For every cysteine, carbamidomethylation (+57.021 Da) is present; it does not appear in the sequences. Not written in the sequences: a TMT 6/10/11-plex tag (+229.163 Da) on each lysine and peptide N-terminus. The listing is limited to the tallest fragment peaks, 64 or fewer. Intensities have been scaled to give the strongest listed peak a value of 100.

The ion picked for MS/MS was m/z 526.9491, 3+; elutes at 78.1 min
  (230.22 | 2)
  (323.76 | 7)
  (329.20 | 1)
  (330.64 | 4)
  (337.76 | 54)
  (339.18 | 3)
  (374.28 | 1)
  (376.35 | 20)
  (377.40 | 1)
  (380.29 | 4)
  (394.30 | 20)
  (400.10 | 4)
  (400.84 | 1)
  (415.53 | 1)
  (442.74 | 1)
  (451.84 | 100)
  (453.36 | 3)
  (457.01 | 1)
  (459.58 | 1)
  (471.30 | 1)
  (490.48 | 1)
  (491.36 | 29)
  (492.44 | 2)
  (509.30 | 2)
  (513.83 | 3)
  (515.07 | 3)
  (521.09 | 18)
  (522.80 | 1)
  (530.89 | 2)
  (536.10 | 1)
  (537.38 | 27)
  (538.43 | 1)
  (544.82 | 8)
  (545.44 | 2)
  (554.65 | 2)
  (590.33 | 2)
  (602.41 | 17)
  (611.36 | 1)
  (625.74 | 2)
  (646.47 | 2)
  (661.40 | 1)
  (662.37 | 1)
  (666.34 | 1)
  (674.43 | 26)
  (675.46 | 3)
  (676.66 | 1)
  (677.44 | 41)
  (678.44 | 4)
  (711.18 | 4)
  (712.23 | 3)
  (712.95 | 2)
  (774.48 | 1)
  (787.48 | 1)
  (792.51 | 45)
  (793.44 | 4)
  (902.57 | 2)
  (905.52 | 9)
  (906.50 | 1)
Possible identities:
  GSYHLDWDK, almost certain
Mods: only the fixed ones
Elemental formula: C67[13C]8H109N15[15N]2O20
Explained intensity: 86%
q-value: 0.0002
Source protein: Transforming acidic coiled-coil-containing protein 3 (TACC3, Q9Y6A5)
Measured neutral mass: 1577.825 Da
Order not shown by the fragments: G1-Y3
Matched peaks:
mz,ion
337.76,b4++
339.18,y3++
376.35,y1
377.40,y1 isotope
394.30,b5++
451.84,b6++
453.36,y5++
491.36,y2
492.44,y2 isotope
509.30,a3
521.09,p-H2O+++
537.38,b3
538.43,b3 isotope
544.82,b7++
602.41,b8++
674.43,b4
675.46,b4 isotope
677.44,y3
678.44,y3 isotope
792.51,y4
793.44,y4 isotope
905.52,y5
906.50,y5 isotope

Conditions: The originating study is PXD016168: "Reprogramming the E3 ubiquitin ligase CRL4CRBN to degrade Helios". Source species: Homo sapiens. Sample conditions: run type: fraction series; strain: Jurkat; material: cells; health: T-cell acute lymphoblastic leukemia cell line; time: 4 hours; tmt channels: vehicle (DMSO) x3, ALV1 1 µM, ALV2 1 µM; fraction: 20. Digestion protease: trypsin. Instrument: Orbitrap Fusion Lumos; fragmentation: CID. The fragment scans are low resolution (about ±0.5 m/z).